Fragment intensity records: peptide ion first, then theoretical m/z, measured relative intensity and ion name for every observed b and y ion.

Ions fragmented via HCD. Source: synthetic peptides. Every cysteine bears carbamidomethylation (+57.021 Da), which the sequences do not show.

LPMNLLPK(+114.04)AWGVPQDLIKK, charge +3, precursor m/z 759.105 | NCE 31
841.514(999) y7
682.396(509) b6
797.459(500) y13++
569.312(330) b5
997.604(280) y9
421.261(210) y7++
456.228(190) b4
1183.683(140) y10
147.113(130) y1
211.144(120) b2
854.001(110) y14++
1033.085(100) y17++
592.345(90) y10++
940.583(90) y8
967.565(90) y16++
275.208(80) y2
1254.720(60) y11
388.292(50) y3
501.376(50) y4
717.900(50) b12++
910.543(50) y15++
1092.623(50) b9
668.366(40) b11++
1021.586(40) b8
1593.911(40) y13
616.403(30) y5
639.855(30) b10++
1081.611(30) y18++
342.185(20) b3
470.795(20) y8++
627.864(20) y11++
1434.793(20) b12

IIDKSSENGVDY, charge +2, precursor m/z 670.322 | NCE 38
182.081(999) y1
297.108(799) y2
227.175(260) b2
557.329(120) b5
944.468(120) b9
342.202(110) b3
470.297(80) b4
773.404(70) b7
1113.469(40) y10
644.361(30) b6
396.177(20) y3
887.447(20) b8
1158.564(20) b11
472.738(10) b9++
783.316(10) y7

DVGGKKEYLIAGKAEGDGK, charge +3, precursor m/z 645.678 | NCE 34
832.416(999) y9
204.134(869) y2
761.379(659) y8
576.262(599) y6
215.103(440) b2
945.500(330) y10
376.183(290) y4
860.965(260) y17++
416.712(250) y9++
505.225(250) y5
990.525(250) b9
473.254(190) y10++
704.357(160) y7
147.113(150) y1
381.193(150) y8++
457.241(150) b5
866.449(120) b17++
877.441(120) b8
739.896(100) y14++
714.378(80) b7
1103.609(80) b10
272.124(70) b3
529.796(70) y11++
1058.584(70) y11
319.161(60) y3
495.766(60) b9++
715.904(60) b14++
329.146(50) b4
585.336(50) b6
680.385(50) b13++
808.936(50) b16++
352.682(40) y7++
439.224(40) b8++
552.308(40) b10++
780.425(40) b15++
1174.647(40) b11
1221.647(40) y12
1350.690(40) y13
675.849(30) y13++
803.944(30) y15++
894.960(30) b18++
1231.668(20) b12
587.827(10) b11++

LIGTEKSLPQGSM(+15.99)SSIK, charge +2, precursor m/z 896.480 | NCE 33
950.461(999) y9
1150.577(321) y11
842.498(308) b8
729.414(259) b7
227.175(234) b2
1063.545(185) y10
147.113(173) y1
725.350(148) y7
434.261(123) y4
1278.672(123) y12
284.197(111) b3
783.396(111) y15++
347.229(99) y3
642.382(86) b6
260.197(74) y2
514.287(74) b5
581.296(74) y5
639.840(74) y12++
1565.784(74) y15
385.245(62) b4
1067.609(62) b10
839.938(49) y16++
853.408(37) y8
1124.631(37) b11
1407.715(37) y13
668.328(25) y6
704.361(25) y13++
754.885(25) y14++

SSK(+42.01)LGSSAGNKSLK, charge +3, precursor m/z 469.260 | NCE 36
646.388(999) y6
948.511(799) y10
474.759(619) y10++
345.177(559) b3
717.425(559) y7
147.113(529) y1
804.457(470) y8
258.145(450) b5++
402.732(380) y8++
347.229(370) y3
175.071(340) b2
531.301(300) y11++
446.248(290) y9++
891.489(210) y9
359.216(200) y7++
475.324(180) y4
1061.595(180) y11
589.367(150) y5
260.197(120) y2
323.698(120) y6++
515.282(40) b5
616.354(40) y12++
295.187(10) y5++

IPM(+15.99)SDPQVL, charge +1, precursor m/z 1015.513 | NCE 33
456.282(999) y4
560.238(929) b5
785.350(230) b7
902.429(210) y8
884.418(170) b8
211.144(160) b2
358.180(90) b3
445.212(90) b4
359.229(60) y3
571.309(50) y5
132.102(40) y1

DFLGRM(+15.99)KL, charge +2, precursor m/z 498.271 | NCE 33
263.103(999) b2
620.355(819) y5
367.223(609) y6++
733.439(549) y6
440.757(450) y7++
132.102(160) y1
310.681(130) y5++
260.197(70) y2
376.187(70) b3
432.723(50) b7++
589.309(50) b5
563.333(40) y4
736.345(40) b6
864.440(40) b7
407.232(30) y3

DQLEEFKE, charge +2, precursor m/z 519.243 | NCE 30
244.093(999) b2
794.393(679) y6
681.309(420) y5
423.224(270) y3
276.155(260) y2
552.266(190) y4
148.060(120) y1
357.177(110) b3
486.219(40) b4
615.262(20) b5